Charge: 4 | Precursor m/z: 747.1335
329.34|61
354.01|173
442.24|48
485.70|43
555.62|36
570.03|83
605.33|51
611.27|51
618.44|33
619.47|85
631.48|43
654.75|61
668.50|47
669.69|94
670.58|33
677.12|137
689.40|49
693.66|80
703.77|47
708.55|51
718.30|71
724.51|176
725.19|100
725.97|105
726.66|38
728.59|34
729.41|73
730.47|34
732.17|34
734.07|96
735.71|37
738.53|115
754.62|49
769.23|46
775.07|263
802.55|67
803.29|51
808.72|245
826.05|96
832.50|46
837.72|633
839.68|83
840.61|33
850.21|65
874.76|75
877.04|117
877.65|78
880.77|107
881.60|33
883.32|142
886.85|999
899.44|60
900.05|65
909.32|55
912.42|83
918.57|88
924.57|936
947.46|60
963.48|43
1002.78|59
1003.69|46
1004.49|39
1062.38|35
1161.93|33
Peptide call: SQIFSTAEDNQSAVTVHVLQGERELAR
Probability correct: 0.99
Runners-up: -
PTMs: none | Chemical formula: C126H205N39O45 | Intensity explained: 49% | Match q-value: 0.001 | Source protein: Chaperone protein DnaK (dnaK, A0A1E7YMD0) | Residues: 423-449 | Precursor neutral mass: 2984.505 Da | Order not fixed by the main ion series: S1-Q2, A7-Q11, A13-V14, T15-R27
What each peak is:
  329.34 b3
  718.30 b7-NH3
  754.62 y13²⁺
  775.07 y21³⁺
  808.72 y22³⁺
  837.72 y23³⁺
  839.68 y15²⁺
  883.32 y16²⁺
  886.85 y24³⁺
  924.57 y25³⁺

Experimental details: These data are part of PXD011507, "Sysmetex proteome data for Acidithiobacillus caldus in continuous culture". Derived from Acidithiobacillus caldus. The sample: strain: DSM 8584; genome: GCF_000175575.2; setting: axenic continuous culture, 38 °C; medium: Mackintosh basal salt medium with 5 mM potassium tetrathionate, pH 2.0. The digestion used trypsin. Peptides were fragmented with CID and the spectra were recorded on LTQ Orbitrap Elite. Fragment tolerance: 0.5 m/z.